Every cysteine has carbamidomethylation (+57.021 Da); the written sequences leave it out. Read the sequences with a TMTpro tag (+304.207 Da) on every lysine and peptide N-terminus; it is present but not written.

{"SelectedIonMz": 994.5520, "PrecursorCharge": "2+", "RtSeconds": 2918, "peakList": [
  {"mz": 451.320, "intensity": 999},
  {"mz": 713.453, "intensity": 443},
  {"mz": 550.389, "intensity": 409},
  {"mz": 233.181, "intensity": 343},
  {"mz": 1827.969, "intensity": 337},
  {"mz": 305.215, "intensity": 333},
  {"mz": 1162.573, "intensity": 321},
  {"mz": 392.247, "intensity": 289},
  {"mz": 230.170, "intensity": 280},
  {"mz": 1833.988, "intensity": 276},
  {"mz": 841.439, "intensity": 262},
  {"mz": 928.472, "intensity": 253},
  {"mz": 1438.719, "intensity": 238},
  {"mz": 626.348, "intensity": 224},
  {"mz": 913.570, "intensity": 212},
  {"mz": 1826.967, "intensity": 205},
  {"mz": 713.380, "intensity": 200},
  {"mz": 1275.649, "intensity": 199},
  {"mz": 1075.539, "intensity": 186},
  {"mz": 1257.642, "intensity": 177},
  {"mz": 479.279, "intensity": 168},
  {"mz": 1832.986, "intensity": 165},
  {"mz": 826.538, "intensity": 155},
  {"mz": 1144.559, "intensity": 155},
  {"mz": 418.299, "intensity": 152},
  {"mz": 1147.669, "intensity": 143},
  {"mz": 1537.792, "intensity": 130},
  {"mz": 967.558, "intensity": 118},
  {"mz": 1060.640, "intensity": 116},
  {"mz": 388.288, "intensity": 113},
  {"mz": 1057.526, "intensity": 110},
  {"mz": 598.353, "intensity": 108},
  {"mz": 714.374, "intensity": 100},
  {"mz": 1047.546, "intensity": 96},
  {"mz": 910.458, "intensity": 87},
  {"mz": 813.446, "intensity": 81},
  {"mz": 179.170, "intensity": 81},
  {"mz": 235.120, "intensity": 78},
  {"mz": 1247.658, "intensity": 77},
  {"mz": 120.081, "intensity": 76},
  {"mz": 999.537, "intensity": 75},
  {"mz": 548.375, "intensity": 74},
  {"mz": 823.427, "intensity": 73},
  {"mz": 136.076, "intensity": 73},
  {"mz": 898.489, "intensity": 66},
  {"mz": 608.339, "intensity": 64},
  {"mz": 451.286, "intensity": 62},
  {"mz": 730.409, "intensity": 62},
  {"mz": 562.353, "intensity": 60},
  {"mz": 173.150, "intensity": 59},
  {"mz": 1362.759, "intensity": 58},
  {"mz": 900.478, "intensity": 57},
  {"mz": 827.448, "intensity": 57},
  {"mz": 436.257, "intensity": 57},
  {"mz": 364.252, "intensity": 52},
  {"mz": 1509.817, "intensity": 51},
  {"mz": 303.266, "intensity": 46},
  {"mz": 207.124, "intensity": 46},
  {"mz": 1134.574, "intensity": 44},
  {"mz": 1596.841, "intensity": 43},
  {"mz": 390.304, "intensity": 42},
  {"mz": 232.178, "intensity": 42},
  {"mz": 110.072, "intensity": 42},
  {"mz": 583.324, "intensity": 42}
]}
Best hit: SSFSQSFSLYVK
Posterior probability: 99%
Modifications: only the fixed ones; Elemental formula: C80[13C]14H144N16[15N]4O26; Calculated monoisotopic mass: 1987.0912 Da; Mass error: -0.9 ppm; Protein: Isoform ATE1-2 of Arginyl-tRNA--protein transferase 1 (ATE1, O95260-2); Protein positions: 286-297; Residues whose order the peaks leave open: none
Fragment annotation: 451.320: y1, 550.389: y2, 713.453: y3, 826.538: y4, 913.570: y5, 1060.640: y6, 1147.669: y7, 1362.759: y9, 1509.817: y10, 392.247: b1, 479.279: b2, 626.348: b3, 713.380: b4, 841.439: b5, 928.472: b6, 1075.539: b7, 1162.573: b8, 1275.649: b9, 1438.719: b10, 1537.792: b11, 608.339: b3-18, 823.427: b5-18, 910.458: b6-18, 1057.526: b7-18, 1144.559: b8-18, 1257.642: b9-18, 364.252: a1, 451.286: a2, 598.353: a3, 813.446: a5, 900.478: a6, 1047.546: a7, 1134.574: a8, 1247.658: a9, 120.081: imm. F, 136.076: imm. Y, 305.215: tag ion

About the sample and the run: This sample is of Homo sapiens origin. Sample conditions: material: cells; health: childhood B cell precursor acute lymphoblastic leukemia; extract: soluble protein after heat treatment; fraction: 56. The protease here was trypsin. The measurements used Q Exactive HF as the mass spectrometer and HCD for fragmentation.